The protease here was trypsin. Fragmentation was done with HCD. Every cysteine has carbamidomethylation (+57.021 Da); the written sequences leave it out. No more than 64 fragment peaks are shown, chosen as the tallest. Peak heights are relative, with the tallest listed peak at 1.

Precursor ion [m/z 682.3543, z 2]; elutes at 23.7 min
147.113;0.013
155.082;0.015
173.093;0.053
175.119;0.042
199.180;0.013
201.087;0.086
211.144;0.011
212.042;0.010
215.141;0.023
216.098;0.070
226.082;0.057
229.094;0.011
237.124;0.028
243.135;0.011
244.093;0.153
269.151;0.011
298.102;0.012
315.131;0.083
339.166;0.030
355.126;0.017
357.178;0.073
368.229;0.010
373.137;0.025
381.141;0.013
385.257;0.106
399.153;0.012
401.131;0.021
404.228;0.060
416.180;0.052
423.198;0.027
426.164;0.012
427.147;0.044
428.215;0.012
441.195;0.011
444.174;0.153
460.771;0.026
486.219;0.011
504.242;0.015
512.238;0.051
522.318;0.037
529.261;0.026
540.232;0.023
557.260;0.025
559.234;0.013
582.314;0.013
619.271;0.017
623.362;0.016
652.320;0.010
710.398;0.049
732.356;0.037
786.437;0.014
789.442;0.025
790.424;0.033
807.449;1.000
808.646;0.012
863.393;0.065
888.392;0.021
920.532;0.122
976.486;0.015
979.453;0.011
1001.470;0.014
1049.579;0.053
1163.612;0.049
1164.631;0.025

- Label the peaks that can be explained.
  175.119 -> y1+ +R, 385.257 -> y3+ +PI, 522.318 -> y4+ +H, 623.362 -> y5+ +T, 710.398 -> y6+ +S, 807.449 -> y7+ +P, 404.228 -> y7++, 920.532 -> y8+ +L, 460.771 -> y8++, 1049.579 -> y9+ +E, 1163.612 -> y10+ +N, 582.314 -> y10++, 201.087 -> b2+ +AE, 315.131 -> b3+ +N, 444.174 -> b4+ +E, 557.260 -> b5+ +L, 979.453 -> b9+, 368.229 -> y3-NH3+, 789.442 -> y7-H2O+, 790.424 -> y7-NH3+, 298.102 -> b3-NH3+, 426.164 -> b4-H2O+, 427.147 -> b4-NH3+, 540.232 -> b5-NH3+, 173.093 -> a2+, 416.180 -> a4+, 529.261 -> a5+, 211.144 -> int(LP), 215.141 -> int(EL-CO), 216.098 -> int(EN-CO), 226.082 -> int(EN-H2O), 243.135 -> int(EL), 244.093 -> int(EN), 339.166 -> int(NEL-H2O), 355.126 -> int(ENE-H2O), 357.178 -> int(NEL), 373.137 -> int(ENE), 423.198 -> int(PSTH), 486.219 -> int(ENEL)

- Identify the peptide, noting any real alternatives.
  AENELPSTHPIR, probability 0.99

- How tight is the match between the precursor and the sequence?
  Error in ppm: +3.6 (calculated m/z 682.3519).

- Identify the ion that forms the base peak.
  The peak at m/z 807.449 is assigned to y7+, which represents the last 7 residues (PSTHPIR), charge 1+.

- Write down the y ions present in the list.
  y1, y3, y4, y5, y6, y7, y8, y9 and y10.

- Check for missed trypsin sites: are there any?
  Missed sites: 0.